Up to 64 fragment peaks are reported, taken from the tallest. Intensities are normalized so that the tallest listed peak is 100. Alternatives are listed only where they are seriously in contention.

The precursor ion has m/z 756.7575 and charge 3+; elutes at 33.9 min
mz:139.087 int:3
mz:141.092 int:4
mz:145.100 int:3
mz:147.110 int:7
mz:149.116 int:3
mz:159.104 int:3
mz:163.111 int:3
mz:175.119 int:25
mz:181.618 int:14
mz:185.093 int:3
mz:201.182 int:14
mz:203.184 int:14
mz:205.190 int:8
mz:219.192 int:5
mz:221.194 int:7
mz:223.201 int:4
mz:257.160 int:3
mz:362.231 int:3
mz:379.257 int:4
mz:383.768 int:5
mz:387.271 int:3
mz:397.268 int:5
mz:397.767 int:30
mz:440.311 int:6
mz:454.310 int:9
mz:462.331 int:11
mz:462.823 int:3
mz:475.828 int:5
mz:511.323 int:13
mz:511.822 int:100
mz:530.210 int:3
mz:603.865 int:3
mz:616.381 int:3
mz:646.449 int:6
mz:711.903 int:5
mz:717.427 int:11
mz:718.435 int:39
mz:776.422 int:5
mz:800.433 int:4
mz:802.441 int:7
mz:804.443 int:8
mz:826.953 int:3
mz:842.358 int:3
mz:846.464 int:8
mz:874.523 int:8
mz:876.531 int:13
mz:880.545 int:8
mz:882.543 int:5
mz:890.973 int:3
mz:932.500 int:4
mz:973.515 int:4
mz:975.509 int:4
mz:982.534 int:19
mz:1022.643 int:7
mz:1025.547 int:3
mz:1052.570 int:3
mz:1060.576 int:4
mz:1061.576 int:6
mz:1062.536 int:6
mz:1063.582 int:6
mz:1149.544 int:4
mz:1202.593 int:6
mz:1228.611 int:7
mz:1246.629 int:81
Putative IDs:
1. (itraq8)-K(itraq8)LD(cam)PSSEETQTLVR [0.65]
Fragment matches:
- y1, 175.12
- y3, 387.27
- y5, 616.38
- y6, 717.43
- y7, 846.46
- y8, 975.51
- y9, 1062.54
- y11, 1246.63
- b3, 1022.64
- b3 2+, 511.82
- b5 2+, 603.87
- b7 2+, 711.90
- b8 2+, 776.42
- b9 2+, 826.95
- b10 2+, 890.97
- y2-NH3, 257.16
- y11-H2O, 1228.61
- b11-H2O 2+, 932.50
- internal PS, 185.09
- internal PSSEE, 530.21

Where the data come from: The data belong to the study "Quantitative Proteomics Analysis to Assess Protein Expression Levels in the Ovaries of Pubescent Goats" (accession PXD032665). Species of origin: Capra hircus. Sample details: strain: Anhui white goat; material: ovary; itraq mix: prepubertal and pubertal ovaries. Protease: trypsin. The spectra were recorded on Q Exactive HF.